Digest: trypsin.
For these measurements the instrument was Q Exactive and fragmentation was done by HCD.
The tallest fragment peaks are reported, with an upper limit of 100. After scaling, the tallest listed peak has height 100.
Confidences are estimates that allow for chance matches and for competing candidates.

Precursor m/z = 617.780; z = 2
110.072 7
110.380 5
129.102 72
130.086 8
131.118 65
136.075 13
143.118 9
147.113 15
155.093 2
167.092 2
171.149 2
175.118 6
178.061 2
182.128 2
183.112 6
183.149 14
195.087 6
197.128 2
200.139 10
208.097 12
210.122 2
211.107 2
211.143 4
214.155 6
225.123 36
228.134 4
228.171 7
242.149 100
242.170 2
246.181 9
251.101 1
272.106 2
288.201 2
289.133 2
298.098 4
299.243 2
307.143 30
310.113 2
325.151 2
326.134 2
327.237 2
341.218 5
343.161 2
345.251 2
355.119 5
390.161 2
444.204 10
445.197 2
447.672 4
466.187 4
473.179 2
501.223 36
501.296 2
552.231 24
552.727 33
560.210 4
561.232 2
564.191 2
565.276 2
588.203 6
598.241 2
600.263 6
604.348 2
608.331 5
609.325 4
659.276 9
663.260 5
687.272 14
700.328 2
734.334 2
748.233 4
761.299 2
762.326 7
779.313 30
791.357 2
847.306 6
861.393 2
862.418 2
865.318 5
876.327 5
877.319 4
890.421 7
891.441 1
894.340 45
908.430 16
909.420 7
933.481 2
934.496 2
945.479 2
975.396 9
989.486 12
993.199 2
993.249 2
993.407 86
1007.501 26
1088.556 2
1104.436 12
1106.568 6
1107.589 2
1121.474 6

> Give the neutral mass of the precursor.
First m/z − 1.00728, then × 2: 1233.545 Da.

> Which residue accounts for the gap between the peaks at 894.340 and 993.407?
Observed difference: 99.067. Matching residue: valine (V). Residue mass: 99.068.

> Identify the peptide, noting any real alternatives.
IQVDYDGHC(cam)K
Estimated confidence: 99%

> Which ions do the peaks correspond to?
immonium H = 110.072; y1-H2O = 129.102; y1-NH3 = 130.086; immonium Y = 136.075; y1 = 147.113; internal-GH-CO = 167.092; internal-GH = 195.087; internal-QV-CO = 200.139; a2 = 214.155; b2-NH3 = 225.123; internal-QV = 228.134; b2 = 242.149; y2-H2O = 289.133; internal-HC(cam) = 298.098; y2 = 307.143; internal-DGH = 310.113; b3 = 341.218; internal-QVD = 343.161; internal-GHC(cam) = 355.119; y6^2+ = 390.161; y3 = 444.204; y7^2+ = 447.672; internal-YDGH = 473.179; y4 = 501.223; y9-H2O^2+ = 552.231; y9-NH3^2+ = 552.727; y9^2+ = 561.232; y5-H2O = 598.241; b6 = 734.334; y6-H2O = 761.299; y6 = 779.313; b7 = 791.357; y7-H2O = 876.327; y7-NH3 = 877.319; y7 = 894.340; y8-H2O = 975.396; y8 = 993.407; y9-NH3 = 1104.436; y9 = 1121.474
Looks chimeric with: KVVGC(cam)SC(cam)VVVK (2+), giving b2 = 228.171; y2 = 246.181; b3 = 327.237; y3 = 345.251; y5 = 604.348; b8 = 890.421; y8 = 908.430; b9 = 989.486; y9 = 1007.501; b10 = 1088.556; y10 = 1106.568